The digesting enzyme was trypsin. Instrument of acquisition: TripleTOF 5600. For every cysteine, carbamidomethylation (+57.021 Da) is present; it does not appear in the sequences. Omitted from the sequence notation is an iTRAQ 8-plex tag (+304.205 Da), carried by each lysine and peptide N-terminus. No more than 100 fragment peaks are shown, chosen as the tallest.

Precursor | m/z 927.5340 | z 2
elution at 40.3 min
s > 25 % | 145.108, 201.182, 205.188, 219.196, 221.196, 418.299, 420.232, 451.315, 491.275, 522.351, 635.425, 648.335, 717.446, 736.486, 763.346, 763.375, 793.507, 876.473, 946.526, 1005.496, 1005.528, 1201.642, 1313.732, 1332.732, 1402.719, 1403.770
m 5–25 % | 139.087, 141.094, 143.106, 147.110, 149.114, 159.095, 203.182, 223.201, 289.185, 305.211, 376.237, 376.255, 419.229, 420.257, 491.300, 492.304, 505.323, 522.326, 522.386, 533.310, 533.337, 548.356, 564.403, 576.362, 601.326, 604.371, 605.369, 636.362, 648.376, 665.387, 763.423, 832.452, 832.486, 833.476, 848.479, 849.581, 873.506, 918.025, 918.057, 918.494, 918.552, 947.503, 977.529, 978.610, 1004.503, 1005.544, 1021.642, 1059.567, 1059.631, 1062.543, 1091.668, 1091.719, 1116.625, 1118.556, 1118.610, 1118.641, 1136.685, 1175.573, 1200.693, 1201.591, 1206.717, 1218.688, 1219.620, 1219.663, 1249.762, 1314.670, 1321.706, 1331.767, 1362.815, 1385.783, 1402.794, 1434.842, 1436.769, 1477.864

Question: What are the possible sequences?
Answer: DIDDLELTLAK [firm, 99%]

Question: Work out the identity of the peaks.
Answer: b1 = 420.232, y1 = 451.315, b4 = 763.375, b6 = 1005.496, y2 = 522.351, b5 = 876.473, y4 = 736.486, b10 = 1403.770, b8-H2O = 1201.642, b9 = 1332.732, b7 = 1118.610, y8 = 1206.717, b8 = 1219.620, a2 = 505.323, whole tag = 305.211, y10 = 1434.842, y6 = 978.610, y7 = 1091.719, y5 = 849.581

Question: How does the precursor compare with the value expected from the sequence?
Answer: Error -3.9 ppm vs. calculated m/z 927.5376.

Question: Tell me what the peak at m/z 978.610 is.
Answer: The peak at m/z 978.610 belongs to y6, i.e. the last 6 residues (ELTLAK), charge 1+.